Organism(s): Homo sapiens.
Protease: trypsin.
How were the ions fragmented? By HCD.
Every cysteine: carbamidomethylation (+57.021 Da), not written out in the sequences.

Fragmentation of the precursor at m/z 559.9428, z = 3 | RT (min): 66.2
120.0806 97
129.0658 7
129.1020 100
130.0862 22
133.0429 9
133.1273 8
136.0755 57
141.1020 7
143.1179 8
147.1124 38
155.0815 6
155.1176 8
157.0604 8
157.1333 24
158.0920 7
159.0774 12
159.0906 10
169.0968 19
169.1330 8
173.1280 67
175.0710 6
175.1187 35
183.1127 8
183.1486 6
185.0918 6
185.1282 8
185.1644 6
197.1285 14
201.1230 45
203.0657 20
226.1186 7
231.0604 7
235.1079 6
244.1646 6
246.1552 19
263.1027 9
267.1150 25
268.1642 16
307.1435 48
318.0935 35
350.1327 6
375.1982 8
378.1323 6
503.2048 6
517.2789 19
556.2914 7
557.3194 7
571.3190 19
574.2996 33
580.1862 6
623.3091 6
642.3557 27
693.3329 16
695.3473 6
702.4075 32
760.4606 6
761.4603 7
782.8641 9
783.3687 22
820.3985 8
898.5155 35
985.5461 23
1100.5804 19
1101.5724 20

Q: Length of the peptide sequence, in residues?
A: Residue count: 15.

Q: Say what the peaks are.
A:
147.11	y1
307.14	y2
517.28	y4
574.30	y5
898.52	y8
985.55	y9
1100.58	y10
782.86	y14++
201.12	b2
129.10	y1-H2O
130.09	y1-NH3
183.11	b2-H2O
173.13	a2
155.08	internal-GP
169.13	internal-PV-CO
175.07	internal-SD-CO
185.09	internal-SP
197.13	internal-PV
203.07	internal-SD
231.06	internal-DD
235.11	internal-DF-CO
263.10	internal-DF
268.16	internal-GPL
318.09	internal-SDD
350.13	internal-FDS
120.08	imm. F
133.04	imm. C(cam)

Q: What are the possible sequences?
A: LSDDFDSPVKGPLCK
Confidence: confident

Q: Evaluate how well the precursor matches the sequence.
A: The m/z calculates to 559.9433, so the error is -0.8 ppm.

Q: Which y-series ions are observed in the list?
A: y1, y2, y4, y5, y8, y9, y10 and y14.